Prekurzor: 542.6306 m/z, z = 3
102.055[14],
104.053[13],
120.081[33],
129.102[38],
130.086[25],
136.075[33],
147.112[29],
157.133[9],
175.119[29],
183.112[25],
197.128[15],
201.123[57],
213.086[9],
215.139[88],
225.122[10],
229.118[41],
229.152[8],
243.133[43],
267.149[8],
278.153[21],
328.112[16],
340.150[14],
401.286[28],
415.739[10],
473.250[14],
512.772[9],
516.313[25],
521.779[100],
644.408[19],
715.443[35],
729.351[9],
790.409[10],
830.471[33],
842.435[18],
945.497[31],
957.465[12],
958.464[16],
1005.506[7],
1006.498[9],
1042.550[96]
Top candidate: LELDIPDDAKDLIR
Estimated probability: 0.99
Other candidates: n/a
Molecular formula: C71H120N18O25
Share of listed intensity explained: 67%
Backbone bonds with an ion: 9 of 13
Neutral mass: 1624.870 Da
Stretches of unproven order: L1-E2, L3-I5
Identified fragments:
y9++	521.779
y9+	1042.550
a2+	215.139
internal LD-CO	201.123
b2+	243.133
internal LD	229.118
y6+	715.443
y7+	830.471
y8+	945.497
y1+	175.119
y3+	401.286
y4+	516.313
y5+	644.408
internal PDD	328.112
immonium E	102.055
y8++	473.250
b2-H2O+	225.122
y7++	415.739
y9-H2O++	512.772
internal PD	213.086

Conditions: Species: Homo sapiens. The peptides come from proteins digested with trypsin. Fragmentation type: HCD.